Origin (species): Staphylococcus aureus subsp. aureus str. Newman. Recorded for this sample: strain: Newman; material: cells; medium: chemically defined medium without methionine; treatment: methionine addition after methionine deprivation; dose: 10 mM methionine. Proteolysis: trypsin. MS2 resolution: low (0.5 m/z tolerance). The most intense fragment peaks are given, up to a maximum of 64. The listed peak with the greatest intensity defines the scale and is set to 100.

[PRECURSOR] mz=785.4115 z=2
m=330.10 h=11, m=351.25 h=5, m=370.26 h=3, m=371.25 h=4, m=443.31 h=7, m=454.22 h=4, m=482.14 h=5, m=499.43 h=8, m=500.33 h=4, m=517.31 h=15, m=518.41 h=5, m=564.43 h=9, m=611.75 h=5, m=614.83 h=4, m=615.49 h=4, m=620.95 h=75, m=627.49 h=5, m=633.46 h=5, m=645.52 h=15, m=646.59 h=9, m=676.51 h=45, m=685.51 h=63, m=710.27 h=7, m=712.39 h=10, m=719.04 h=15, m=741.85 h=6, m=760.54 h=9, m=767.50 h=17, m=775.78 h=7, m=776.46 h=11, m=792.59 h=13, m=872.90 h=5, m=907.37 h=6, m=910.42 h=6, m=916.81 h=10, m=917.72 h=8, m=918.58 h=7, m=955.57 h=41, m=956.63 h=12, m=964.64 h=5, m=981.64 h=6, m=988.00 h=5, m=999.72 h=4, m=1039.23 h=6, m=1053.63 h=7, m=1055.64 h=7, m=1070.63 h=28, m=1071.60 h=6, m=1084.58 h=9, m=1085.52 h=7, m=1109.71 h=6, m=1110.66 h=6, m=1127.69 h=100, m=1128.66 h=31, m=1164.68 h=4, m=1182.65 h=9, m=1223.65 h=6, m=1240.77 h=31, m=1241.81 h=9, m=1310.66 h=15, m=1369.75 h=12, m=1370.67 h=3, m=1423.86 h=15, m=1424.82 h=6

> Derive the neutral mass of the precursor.
It comes to 1568.808 Da, via (m/z − 1.00728) × 2.

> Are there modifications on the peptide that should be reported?
No, none.

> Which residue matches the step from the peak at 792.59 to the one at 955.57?
gap=162.98; residue=tyrosine (Y); residue mass=163.06

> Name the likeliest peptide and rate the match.
SLELGDYFKEQLK - 99%

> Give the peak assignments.
m/z 330.10: b3
m/z 370.26: y3-H2O
m/z 371.25: y3-NH3
m/z 443.31: b4
m/z 499.43: y4-H2O
m/z 517.31: y4
m/z 518.41: y4 isotope
m/z 564.43: y9^2+
m/z 615.49: b6
m/z 620.95: y10^2+
m/z 627.49: y5-H2O
m/z 645.52: y5
m/z 676.51: y11-H2O^2+
m/z 685.51: y11^2+
m/z 712.39: b12^2+
m/z 760.54: b7-H2O
m/z 776.46: parent-H2O^2+
m/z 792.59: y6
m/z 955.57: y7
m/z 956.63: y7 isotope
m/z 1070.63: y8
m/z 1071.60: y8 isotope
m/z 1109.71: y9-H2O
m/z 1110.66: y9-NH3
m/z 1127.69: y9
m/z 1128.66: y9 isotope
m/z 1164.68: b10-H2O
m/z 1182.65: b10
m/z 1223.65: y10-NH3
m/z 1240.77: y10
m/z 1241.81: y10 isotope
m/z 1310.66: b11
m/z 1369.75: y11
m/z 1370.67: y11 isotope
m/z 1423.86: b12
m/z 1424.82: b12 isotope

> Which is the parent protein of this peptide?
Ornithine aminotransferase 2 (rocD2, P60297), residues 312 to 324.

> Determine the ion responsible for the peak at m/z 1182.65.
Identity of m/z 1182.65: b10 - the first 10 residues (SLELGDYFKE), charge 1+.